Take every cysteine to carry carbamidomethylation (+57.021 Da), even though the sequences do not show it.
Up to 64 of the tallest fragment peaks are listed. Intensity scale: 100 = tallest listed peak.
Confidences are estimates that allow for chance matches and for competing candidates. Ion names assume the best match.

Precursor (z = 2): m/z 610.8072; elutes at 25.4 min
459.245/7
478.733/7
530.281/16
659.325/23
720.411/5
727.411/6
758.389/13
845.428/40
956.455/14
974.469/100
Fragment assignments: 459.245 y3 | 478.733 y8-H2O^2 | 530.281 y4 | 659.325 y5 | 758.389 y6 | 845.428 y7 | 956.455 y8-H2O | 974.469 y8
First choice: FVESVEAHFR
Probability: 0.99
Next best: none
PTMs: none | Molecular formula: C56H81N15O16 | Error: +1.0 ppm | Matched intensity: 95% | Observed mass: 1219.600 Da

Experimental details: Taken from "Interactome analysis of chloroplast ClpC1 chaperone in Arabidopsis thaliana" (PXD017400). The sample originates from Arabidopsis thaliana. Sample conditions: material: rosette leaf, StrepTactin affinity eluate. Protein digestion was performed with trypsin. Acquisition instrument: Q Exactive.